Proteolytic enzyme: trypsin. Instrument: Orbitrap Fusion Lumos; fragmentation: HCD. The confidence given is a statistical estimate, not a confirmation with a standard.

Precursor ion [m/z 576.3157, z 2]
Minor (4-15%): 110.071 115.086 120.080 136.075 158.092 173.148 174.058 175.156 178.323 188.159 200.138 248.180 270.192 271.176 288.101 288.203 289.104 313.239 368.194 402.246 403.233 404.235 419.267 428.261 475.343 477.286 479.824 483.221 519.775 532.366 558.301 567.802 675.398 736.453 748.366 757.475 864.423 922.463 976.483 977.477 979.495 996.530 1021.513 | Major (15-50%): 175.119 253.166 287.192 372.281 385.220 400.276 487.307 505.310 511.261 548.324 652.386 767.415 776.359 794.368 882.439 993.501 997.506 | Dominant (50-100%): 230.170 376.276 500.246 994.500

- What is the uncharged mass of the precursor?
  The value is 1150.617 Da, the product of (m/z − 1.00728) and 2.

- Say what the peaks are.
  {"immonium F": 120.080, "whole tag": 230.170, "b2-NH3": 253.166, "b2": 270.192, "b3-NH3": 368.194, "y1": 376.276, "b3": 385.220, "b4-NH3": 483.221, "y2-H2O": 487.307, "b4": 500.246, "y6-NH3(2+)": 511.261, "y6(2+)": 519.775, "p-NH3(2+)": 567.802, "y3": 652.386, "a6": 748.366, "y4": 767.415, "b6": 776.359, "y5-H2O": 864.423, "y5": 882.439, "y6-NH3": 1021.513}

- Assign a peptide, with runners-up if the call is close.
  1) LRDDFEK(tmt): 0.99

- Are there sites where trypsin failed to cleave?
  The missed-cleavage count is 1, with no cut after R2.